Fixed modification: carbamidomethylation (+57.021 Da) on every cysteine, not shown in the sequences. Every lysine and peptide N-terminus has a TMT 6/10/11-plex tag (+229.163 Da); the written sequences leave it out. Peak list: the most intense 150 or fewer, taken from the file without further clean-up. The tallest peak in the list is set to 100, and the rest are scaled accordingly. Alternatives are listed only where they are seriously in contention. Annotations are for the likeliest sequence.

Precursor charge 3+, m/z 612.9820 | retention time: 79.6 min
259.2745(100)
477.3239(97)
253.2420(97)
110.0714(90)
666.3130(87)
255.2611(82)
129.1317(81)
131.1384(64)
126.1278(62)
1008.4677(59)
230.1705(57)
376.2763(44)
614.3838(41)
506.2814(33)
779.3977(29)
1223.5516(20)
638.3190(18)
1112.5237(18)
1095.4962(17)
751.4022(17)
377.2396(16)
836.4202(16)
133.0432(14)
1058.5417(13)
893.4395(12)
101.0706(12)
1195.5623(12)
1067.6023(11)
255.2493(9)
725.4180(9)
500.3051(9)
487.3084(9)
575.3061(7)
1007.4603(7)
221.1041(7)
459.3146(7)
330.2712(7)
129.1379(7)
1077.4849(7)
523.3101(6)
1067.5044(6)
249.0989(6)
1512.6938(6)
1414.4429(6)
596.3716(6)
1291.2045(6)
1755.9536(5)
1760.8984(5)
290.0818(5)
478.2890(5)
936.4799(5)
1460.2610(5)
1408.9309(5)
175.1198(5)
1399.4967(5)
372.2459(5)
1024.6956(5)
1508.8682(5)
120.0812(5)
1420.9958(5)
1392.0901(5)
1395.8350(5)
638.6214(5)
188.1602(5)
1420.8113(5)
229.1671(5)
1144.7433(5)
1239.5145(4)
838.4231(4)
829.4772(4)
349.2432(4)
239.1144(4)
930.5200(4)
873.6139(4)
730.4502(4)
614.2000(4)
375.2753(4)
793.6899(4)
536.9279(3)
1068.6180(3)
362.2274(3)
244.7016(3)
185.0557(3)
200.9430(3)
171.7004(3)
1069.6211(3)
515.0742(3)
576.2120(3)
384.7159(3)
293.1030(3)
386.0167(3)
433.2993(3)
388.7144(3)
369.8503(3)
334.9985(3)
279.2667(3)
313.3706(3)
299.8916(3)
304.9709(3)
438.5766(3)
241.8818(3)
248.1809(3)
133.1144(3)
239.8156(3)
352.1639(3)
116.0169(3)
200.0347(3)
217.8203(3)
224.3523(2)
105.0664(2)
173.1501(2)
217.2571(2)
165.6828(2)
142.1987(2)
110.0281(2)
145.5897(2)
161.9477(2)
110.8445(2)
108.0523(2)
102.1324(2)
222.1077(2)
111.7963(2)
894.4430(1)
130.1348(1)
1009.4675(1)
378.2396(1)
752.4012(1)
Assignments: {"477.3239": "y2", "110.0714": "H immonium", "666.3130": "b3", "129.1317": "reporter", "131.1384": "reporter", "126.1278": "reporter", "1008.4677": "b7", "230.1705": "whole tag", "376.2763": "y1", "506.2814": "b2", "779.3977": "b4", "1223.5516": "b9", "638.3190": "a3", "1095.4962": "b8", "751.4022": "a4", "377.2396": "b1", "836.4202": "b5", "133.0432": "C(cam) immonium", "1058.5417": "y8", "893.4395": "b6", "101.0706": "Q immonium", "1195.5623": "a9", "725.4180": "y4-NH3", "221.1041": "internal HT-H2O", "459.3146": "y2-H2O", "129.1379": "reporter", "1077.4849": "b8-H2O", "1067.5044": "a8", "596.3716": "y3-H2O", "290.0818": "internal EC", "478.2890": "a2", "120.0812": "F immonium", "829.4772": "y5", "349.2432": "a1", "239.1144": "internal HT", "222.1077": "internal HT-H2O M+1", "894.4430": "b6 M+1", "130.1348": "reporter", "1009.4675": "b7 M+1", "378.2396": "b1 M+1", "752.4012": "a4 M+1"}
ID: FECIGGDSQHTK, 0.99
Precursor mass error: -0.0 ppm
Cleavages seen: 11 of 11
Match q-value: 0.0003
Source protein: Cation-dependent mannose-6-phosphate receptor (MGAL_10B022911, A0A8B6E012)

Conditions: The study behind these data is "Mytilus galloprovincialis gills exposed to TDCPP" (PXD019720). This sample is of Mytilus galloprovincialis origin. The sample: run type: fraction series; material: gills; mixed conditions: control, solvent control (acetone) and TDCPP 10 µg/L at 7 and 28 days; extract: high pH reversed-phase peptide fraction; fraction: fraction 6. Digestion enzyme: trypsin. Source instrument: LTQ Orbitrap Elite.